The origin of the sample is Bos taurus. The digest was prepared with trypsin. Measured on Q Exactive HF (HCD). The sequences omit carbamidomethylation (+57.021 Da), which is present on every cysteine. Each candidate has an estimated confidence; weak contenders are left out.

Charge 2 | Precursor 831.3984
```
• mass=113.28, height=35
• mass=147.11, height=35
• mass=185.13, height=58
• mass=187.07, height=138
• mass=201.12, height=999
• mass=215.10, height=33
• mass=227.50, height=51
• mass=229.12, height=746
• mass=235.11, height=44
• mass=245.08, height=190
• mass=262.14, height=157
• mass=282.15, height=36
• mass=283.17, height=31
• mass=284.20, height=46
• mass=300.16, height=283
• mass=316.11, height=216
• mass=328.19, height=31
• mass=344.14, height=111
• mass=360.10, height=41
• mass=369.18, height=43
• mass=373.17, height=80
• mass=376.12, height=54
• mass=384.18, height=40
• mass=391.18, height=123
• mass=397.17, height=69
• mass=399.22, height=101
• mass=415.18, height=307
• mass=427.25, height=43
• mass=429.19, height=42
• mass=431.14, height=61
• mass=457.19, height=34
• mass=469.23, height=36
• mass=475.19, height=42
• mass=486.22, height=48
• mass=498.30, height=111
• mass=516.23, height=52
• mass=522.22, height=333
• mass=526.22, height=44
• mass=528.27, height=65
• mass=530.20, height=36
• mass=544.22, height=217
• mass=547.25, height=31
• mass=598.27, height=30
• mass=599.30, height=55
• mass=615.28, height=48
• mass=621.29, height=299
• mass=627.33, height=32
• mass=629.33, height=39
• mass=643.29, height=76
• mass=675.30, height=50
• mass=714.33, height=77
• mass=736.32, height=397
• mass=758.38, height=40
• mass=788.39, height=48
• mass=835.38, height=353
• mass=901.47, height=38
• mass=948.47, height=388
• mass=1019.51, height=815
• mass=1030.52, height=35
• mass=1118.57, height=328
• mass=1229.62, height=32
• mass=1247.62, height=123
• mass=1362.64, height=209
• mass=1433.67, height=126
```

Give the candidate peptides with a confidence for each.
DLADEVALVDVMEDK (prob. 99%)

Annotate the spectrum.
y1 (147.11); int LA (185.13); int AD (187.07); a2 (201.12); int VD (215.10); b2 (229.12); int DE (245.08); y2 (262.14); b3-18 (282.15); int VAL (284.20); b3 (300.16); int ADE (316.11); int LVD (328.19); int DEV (344.14); y3-18 (373.17); int MED (376.12); y3 (391.18); b4-18 (397.17); int ALVD (399.22); b4 (415.18); int LVDV (427.25); int LADE (429.19); int DVME (475.19); y4 (522.22); b5-18 (526.22); b5 (544.22); y5 (621.29); b6 (643.29); b7 (714.33); y6 (736.32); y7 (835.38); y8 (948.47); y9 (1019.51); y10 (1118.57); y11-18 (1229.62); y11 (1247.62); y12 (1362.64); y13 (1433.67)
Another precursor seems to contribute: DFSALESQLQDTQELLQEENR, 3+, precursor 831.73. Ions: y4 (547.25); y5 (675.30); y6 (788.39); y7 (901.47)